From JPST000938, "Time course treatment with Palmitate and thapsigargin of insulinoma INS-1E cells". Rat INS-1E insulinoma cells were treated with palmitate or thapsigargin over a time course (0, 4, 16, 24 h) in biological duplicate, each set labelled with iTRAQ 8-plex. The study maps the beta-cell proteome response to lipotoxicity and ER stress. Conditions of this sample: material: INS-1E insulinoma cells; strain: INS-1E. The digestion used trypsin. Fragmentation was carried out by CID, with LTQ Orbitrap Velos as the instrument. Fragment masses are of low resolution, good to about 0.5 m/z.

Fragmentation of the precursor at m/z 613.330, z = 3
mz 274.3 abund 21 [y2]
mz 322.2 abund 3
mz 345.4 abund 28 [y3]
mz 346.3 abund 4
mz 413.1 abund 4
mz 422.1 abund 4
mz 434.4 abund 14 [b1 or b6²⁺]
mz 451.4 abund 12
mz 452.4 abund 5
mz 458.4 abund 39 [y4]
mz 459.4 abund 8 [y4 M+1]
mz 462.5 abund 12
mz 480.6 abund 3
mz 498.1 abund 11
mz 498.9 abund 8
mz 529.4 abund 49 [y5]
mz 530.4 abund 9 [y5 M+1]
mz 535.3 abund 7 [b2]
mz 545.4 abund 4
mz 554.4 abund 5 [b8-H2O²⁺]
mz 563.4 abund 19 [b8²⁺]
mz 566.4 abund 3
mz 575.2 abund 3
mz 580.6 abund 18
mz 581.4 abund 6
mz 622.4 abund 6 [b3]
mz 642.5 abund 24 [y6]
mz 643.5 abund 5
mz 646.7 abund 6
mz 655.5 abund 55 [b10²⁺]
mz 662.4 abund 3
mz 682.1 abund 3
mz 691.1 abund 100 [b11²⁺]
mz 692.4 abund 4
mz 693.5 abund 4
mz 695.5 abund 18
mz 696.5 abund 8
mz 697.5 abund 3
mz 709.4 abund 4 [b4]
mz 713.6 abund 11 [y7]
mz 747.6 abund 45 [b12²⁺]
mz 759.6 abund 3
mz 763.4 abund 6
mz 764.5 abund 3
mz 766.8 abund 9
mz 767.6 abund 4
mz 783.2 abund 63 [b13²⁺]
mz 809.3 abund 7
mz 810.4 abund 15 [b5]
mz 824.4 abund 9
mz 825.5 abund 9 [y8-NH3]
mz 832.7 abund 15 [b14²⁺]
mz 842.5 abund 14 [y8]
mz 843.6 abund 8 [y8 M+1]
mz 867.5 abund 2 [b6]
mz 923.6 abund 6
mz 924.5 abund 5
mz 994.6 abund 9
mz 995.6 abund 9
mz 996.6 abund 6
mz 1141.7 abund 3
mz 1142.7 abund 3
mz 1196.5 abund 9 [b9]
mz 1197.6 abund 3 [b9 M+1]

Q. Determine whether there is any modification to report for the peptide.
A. Yes, list an iTRAQ 8-plex tag on the N-terminus.

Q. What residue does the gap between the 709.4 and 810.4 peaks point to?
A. Difference 101.0, in line with threonine (T) (residue mass 101.0).

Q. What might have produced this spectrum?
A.
1. [iTRAQ8plex]-ETSSTGEEALALAVR, 99%

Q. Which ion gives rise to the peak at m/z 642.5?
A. At m/z 642.5 the ion is y6, which denotes the last 6 residues (LALAVR), charge 1+.

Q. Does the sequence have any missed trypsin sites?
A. No missed sites.

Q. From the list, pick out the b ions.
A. b2, b3, b4, b5, b6, b8, b9, b10, b11, b12, b13 and b14.